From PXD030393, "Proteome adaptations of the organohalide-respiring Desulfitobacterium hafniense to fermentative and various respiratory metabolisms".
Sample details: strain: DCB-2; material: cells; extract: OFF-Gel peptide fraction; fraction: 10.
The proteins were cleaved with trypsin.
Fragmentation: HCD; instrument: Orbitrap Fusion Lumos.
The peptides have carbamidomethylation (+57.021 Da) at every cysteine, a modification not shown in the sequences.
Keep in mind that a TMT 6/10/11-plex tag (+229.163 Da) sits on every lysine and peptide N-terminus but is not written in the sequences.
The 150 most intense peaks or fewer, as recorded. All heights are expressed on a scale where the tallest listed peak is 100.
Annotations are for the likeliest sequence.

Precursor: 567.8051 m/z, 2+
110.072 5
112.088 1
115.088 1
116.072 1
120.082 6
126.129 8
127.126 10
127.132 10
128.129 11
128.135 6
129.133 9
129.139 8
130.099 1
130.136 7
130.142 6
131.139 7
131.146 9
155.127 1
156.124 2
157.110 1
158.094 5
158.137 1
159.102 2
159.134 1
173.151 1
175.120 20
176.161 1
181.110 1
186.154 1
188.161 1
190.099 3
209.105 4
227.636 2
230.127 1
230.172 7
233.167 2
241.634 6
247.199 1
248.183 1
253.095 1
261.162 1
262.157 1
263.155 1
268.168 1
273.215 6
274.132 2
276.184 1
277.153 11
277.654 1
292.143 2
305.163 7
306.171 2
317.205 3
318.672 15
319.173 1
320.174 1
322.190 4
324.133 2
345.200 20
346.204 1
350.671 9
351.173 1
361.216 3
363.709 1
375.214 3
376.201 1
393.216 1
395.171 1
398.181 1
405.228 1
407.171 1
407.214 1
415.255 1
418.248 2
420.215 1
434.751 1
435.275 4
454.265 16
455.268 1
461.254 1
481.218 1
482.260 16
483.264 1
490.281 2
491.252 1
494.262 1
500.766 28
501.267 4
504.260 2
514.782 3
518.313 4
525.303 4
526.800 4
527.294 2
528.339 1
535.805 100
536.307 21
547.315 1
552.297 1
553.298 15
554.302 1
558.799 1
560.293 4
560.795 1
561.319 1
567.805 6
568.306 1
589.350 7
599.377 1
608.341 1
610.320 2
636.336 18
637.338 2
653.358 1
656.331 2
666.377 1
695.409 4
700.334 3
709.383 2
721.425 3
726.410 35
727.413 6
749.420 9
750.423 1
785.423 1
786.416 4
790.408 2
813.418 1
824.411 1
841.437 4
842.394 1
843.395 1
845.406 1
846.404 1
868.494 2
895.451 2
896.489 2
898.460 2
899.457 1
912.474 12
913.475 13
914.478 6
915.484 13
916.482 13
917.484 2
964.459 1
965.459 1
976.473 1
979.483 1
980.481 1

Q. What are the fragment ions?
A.
mz,ion
175.120,y1
322.190,y2
435.275,y3
790.408,y6
345.200,b1
482.260,b2
553.298,b3
700.334,b4
350.671,b4(2+)
813.418,b5
407.214,b5(2+)
157.110,y1-H2O
158.094,y1-NH3
305.163,y2-NH3
418.248,y3-NH3
518.313,y4-CH4SO
589.350,y5-CH4SO
726.410,y6-CH4SO
636.336,b4-CH4SO
749.420,b5-CH4SO
896.489,b6-CH4SO
317.205,a1
454.265,a2
525.303,a3
785.423,a5
535.805,prec-CH4SO(2+)
558.799,prec-H2O(2+)
567.805,prec(2+)
110.072,imm. H
112.088,imm. R-NH3
120.082,imm. F
230.172,whole tag
126.129,reporter ion
127.126,reporter ion
127.132,reporter ion
128.129,reporter ion
128.135,reporter ion
129.133,reporter ion
129.139,reporter ion
130.136,reporter ion
130.142,reporter ion
131.139,reporter ion
131.146,reporter ion
346.204,b1 iso1
351.173,b4(2+) iso1
455.268,a2 iso1
483.264,b2 iso1
536.307,prec-CH4SO(2+) iso1
554.302,b3 iso1
568.306,prec(2+) iso1
637.338,b4-CH4SO iso1
727.413,y6-CH4SO iso1
750.423,b5-CH4SO iso1

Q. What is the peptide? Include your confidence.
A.
  DHAM[+15.9949]LFR (prob. 99%)

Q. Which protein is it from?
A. Ferritin (Dhaf_2260, B8FST0), residues 52 to 58.

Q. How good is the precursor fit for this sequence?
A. The calculated m/z equals 567.8000; accordingly, the error equals +9.0 ppm.